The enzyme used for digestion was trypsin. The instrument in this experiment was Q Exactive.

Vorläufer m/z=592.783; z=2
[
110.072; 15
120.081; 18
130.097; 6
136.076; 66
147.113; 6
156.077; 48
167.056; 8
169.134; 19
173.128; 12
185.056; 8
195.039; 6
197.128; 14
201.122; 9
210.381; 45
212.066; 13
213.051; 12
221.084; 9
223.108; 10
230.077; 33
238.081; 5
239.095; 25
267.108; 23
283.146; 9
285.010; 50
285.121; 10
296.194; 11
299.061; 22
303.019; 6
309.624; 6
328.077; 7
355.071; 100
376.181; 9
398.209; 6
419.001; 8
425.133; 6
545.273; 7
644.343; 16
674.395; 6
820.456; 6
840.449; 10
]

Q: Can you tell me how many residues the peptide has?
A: Peptide length = 10 residues.

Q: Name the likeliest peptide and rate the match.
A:
* DNDPVVFLEH (0.99)

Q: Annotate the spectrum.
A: y1 at 156.077, y2 at 285.121, y3 at 398.209, y4 at 545.273, y5 at 644.343, b2 at 230.077, y2-H2O at 267.108, b2-H2O at 212.066, b2-NH3 at 213.051, b3-NH3 at 328.077, b4-NH3 at 425.133, imm(H) at 110.072, imm(F) at 120.081

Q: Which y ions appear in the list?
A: y1, y2, y3, y4 and y5.

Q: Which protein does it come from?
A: Pyruvate dehydrogenase E1 component subunit beta (pdhB, P21882), residues 164 to 173.

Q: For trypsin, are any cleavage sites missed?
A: Count: 0.

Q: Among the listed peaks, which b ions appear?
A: b2.